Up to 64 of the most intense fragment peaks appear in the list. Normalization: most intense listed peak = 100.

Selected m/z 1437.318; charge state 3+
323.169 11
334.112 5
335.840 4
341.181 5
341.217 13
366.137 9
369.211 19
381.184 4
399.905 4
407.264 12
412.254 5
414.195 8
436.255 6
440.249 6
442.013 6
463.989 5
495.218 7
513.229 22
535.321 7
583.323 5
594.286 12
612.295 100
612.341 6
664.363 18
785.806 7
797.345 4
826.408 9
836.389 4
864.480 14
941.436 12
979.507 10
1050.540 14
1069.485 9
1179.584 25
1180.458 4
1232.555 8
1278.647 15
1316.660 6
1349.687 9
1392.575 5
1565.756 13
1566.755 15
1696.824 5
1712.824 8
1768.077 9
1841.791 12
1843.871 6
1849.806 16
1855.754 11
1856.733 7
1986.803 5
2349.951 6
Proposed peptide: AGDPTAVPPQLFNEDQYC(+57.02)GNYEMFSEAVEADTVEQFLK
Probability correct: 0.90
Mods: carbamidomethylation on C18; Elemental formula: C190H277N45O66S2; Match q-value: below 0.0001; Protein match: SH3 domain-binding glutamic acid-rich-like protein 3 (SH3BGRL3, A0A671UT64); Residues: 61-98; Stretches of unproven order: A1-A6, P8-M23, S25-E26, T32-V33, F36-K38
Marked peaks: 407.264 [y3], 535.321 [y4], 664.363 [y5], 864.480 [y7], 979.507 [y8], 1050.540 [y9], 1179.584 [y10], 1278.647 [y11], 1349.687 [y12], 1565.756 [y14], 1712.824 [y15], 1849.806 [y31^2], 513.229 [b6], 612.295 [b7], 495.218 [b6-H2O], 594.286 [b7-H2O], 323.169 [internal-PPQ], 369.211 [internal-PTAV], 436.255 [internal-PPQL], 583.323 [internal-PPQLF], 1566.755 [y14 13C]

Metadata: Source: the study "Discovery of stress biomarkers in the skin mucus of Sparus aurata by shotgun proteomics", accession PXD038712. Source organism: Sparus aurata. Enzyme: trypsin. The experiment used Q Exactive as its mass spectrometer.